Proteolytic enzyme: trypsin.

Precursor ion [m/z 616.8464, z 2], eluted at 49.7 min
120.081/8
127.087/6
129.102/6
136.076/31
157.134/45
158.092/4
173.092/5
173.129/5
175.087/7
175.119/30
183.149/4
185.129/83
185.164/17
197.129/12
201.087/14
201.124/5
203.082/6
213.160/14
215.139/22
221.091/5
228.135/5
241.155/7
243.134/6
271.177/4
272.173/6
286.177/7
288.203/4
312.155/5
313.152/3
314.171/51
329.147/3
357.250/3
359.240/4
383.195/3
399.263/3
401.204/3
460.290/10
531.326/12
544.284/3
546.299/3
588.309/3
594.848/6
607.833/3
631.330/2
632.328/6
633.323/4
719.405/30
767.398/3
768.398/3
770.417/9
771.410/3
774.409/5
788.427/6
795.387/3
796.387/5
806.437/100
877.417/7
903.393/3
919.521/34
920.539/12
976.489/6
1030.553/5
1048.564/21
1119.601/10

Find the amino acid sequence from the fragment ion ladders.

Since the precursor at m/z 616.8464 has charge 2+, its neutral mass is 1231.678 Da.

y-ion ladder, read starting at the C-terminus, from H2O plus a proton (19.018):
y1 175.119: +156.101 = R
y2 288.203: +113.084 = L/I
y3 359.240: +71.037 = A
y4 460.290: +101.050 = T
y5 531.326: +71.036 = A
y7 719.405: +188.079 = a gap that fits G + M, or S + T (order open)
y8 806.437: +87.032 = S
y9 919.521: +113.084 = L/I
y10 1048.564: +129.043 = E
y11 1119.601: +71.037 = A
Whole peptide (MH+) minus the last y ion: 113.08 = L/I

b-ion series, N-terminus onward, starting at 1.007 (a proton):
b2 185.129: +184.122 = a gap that fits A + L/I (order open)
b3 314.171: +129.042 = E

From these steps alone: LAELS<gap 188.079>ATALR. L stands for leucine or isoleucine, which have the same mass.

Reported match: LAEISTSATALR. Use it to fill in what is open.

TS accounts for the 188.079 gap (calc. 188.080).
Calculated mass 1231.677 Da; observed 1231.678 Da.

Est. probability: 0.99
Interpreted peaks: 175.12 = y1 +R; 288.20 = y2 +L; 359.24 = y3 +A; 460.29 = y4 +T; 531.33 = y5 +A; 719.41 = y7 +TS; 806.44 = y8 +S; 919.52 = y9 +I; 1048.56 = y10 +E; 1119.60 = y11 +A; 185.13 = b2 +LA; 314.17 = b3 +E; 158.09 = y1-NH3; 271.18 = y2-NH3; 788.43 = y8-H2O; 1030.55 = y10-H2O; 157.13 = a2; 286.18 = a3; 173.09 = internal AT; 173.13 = internal IS-CO; 201.09 = internal AE; 201.12 = internal IS; 215.14 = internal EI-CO; 243.13 = internal EI; 401.20 = internal AEIS